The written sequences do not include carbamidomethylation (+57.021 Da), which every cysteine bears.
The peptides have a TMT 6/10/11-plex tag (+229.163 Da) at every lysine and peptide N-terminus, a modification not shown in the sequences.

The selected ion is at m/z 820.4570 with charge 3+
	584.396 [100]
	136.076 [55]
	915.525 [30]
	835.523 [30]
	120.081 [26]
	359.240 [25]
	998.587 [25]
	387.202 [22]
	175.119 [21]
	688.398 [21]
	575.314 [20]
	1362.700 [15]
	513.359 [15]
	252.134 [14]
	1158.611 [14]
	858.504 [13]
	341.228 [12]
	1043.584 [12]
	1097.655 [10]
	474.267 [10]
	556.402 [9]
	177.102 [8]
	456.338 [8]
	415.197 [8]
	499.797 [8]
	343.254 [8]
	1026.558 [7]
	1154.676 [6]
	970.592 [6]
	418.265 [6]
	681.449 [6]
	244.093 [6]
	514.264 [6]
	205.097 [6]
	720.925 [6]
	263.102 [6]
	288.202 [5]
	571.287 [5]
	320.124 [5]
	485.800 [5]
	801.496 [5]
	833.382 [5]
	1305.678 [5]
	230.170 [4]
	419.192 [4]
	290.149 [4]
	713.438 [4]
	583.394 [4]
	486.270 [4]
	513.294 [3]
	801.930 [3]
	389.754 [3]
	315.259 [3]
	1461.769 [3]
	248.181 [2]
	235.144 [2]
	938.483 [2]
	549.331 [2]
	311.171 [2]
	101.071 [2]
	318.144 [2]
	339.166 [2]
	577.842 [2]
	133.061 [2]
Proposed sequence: LIGAPPGYVGFDQGGLLTDAIR - 99%
PTMs: only the fixed ones; Chemical formula: C110[13C]4H180N27[15N]O32; Calculated monoisotopic mass: 2458.3423 Da; Species: Oceanidesulfovibrio marinus; Residues whose order the peaks leave open: P6-G7, G15-L16
Ion assignments:
Imm-Q 101.071
Imm-F 120.081
Imm-Y 136.076
y1+ 175.119
GF-CO internal 177.102
GF internal 205.097
cleaved tag 230.170
DQ internal 244.093
PPG internal 252.134
FD internal 263.102
y2+ 288.202
a1+ 315.259
PGY internal 318.144
GFD internal 320.124
y3-H2O+ 341.228
b1+ 343.254
y3+ 359.240
PPGY internal 415.197
VGFD internal 419.192
b2+ 456.338
y4+ 474.267
y10-H2O++ 513.294
b3+ 513.359
PPGYV internal 514.264
a4+ 556.402
PPGYVG internal 571.287
y5+ 575.314
b4+ 584.396
b5+ 681.449
y6+ 688.398
b7+ 835.523
y8+ 858.504
y9+ 915.525
y18++ 938.483
a8+ 970.592
b8+ 998.587
y10-NH3+ 1026.558
y10+ 1043.584
b9+ 1097.655
b10+ 1154.676
y11+ 1158.611
y12+ 1305.678
y13+ 1362.700
y14+ 1461.769

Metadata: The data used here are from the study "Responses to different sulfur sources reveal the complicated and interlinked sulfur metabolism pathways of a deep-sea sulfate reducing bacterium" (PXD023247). Organism of origin: Oceanidesulfovibrio marinus. Experimental condition: run type: fraction series; strain: CS1; material: cells. The digestion used trypsin. The mass spectrometer used was Q Exactive Plus, with HCD as the fragmentation method.